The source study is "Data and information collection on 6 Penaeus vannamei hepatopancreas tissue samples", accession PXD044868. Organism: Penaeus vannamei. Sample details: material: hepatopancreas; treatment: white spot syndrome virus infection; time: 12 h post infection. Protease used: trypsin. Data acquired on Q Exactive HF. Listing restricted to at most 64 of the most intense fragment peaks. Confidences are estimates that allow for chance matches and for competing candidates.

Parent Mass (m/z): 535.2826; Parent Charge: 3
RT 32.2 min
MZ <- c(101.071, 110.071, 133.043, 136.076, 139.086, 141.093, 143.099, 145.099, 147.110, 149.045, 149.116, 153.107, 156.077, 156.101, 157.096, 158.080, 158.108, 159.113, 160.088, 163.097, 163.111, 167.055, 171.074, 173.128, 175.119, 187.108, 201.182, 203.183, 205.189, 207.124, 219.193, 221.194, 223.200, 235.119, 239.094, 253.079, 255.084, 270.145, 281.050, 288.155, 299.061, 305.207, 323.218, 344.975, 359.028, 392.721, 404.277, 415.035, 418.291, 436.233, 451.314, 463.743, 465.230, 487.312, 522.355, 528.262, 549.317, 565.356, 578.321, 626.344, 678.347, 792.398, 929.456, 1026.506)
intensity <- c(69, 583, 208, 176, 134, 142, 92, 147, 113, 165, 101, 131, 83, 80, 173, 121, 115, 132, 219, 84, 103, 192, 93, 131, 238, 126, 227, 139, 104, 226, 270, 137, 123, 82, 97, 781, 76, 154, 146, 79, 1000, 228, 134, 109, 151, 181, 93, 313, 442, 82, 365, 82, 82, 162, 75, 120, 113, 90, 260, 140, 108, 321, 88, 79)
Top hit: (+304.21)-LC(+57.02)PHNEIFNR (99%)
PTMs: an iTRAQ 8-plex tag on the N-terminus and carbamidomethylation on C2
Formula: C63[13C]7H110N21[15N]O19S
Calculated mass: 1602.8244 Da
Precursor mass error: +1.0 ppm
Backbone bonds with an ion: 8 of 9
Precursor neutral mass: 1602.826 Da
Ions assigned:
110.071,immonium H
418.291,b1
792.398,y6
578.321,b2
175.119,y1
133.043,immonium C(cam)
528.262,b6^2+
549.317,y4
678.347,y5
929.456,y7
463.743,b5^2+
465.230,y7^2+
436.233,y3
1026.506,y8